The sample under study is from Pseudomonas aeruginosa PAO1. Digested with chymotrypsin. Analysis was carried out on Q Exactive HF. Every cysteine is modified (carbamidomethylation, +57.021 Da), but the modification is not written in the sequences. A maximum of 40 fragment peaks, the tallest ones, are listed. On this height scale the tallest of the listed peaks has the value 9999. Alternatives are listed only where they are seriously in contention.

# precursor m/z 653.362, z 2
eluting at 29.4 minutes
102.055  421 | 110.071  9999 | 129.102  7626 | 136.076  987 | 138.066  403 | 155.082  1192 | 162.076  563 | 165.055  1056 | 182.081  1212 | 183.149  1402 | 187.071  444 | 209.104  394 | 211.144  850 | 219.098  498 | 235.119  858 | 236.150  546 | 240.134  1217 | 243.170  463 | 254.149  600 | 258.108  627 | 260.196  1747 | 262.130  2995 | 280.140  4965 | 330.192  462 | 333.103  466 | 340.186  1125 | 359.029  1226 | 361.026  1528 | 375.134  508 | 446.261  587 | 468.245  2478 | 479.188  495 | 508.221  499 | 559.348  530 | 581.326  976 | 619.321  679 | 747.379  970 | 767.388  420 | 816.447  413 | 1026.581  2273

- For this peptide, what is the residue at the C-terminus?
  L/I (leucine or isoleucine).

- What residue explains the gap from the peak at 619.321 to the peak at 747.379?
  That is a gap of 128.058, so it matches glutamine (Q) (residue mass 128.059).

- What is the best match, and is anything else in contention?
  AAHPIEQIGEKL, near certain

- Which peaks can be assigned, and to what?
  102.055	immonium E
110.071	immonium H
183.149	internal-PI-28
187.071	internal-GE
209.104	internal-AH
211.144	internal-PI
235.119	internal-HP
243.170	y2-17
258.108	internal-EQ
260.196	y2
262.130	b3-18
280.140	b3
340.186	internal-PIE
446.261	y4
468.245	internal-PIEQ
559.348	y5
581.326	internal-PIEQI
619.321	b6
747.379	b7
816.447	y7
1026.581	y9

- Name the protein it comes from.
  Ketol-acid reductoisomerase (NADP(+)) (ilvC, Q9HVA2), residues 309 to 320.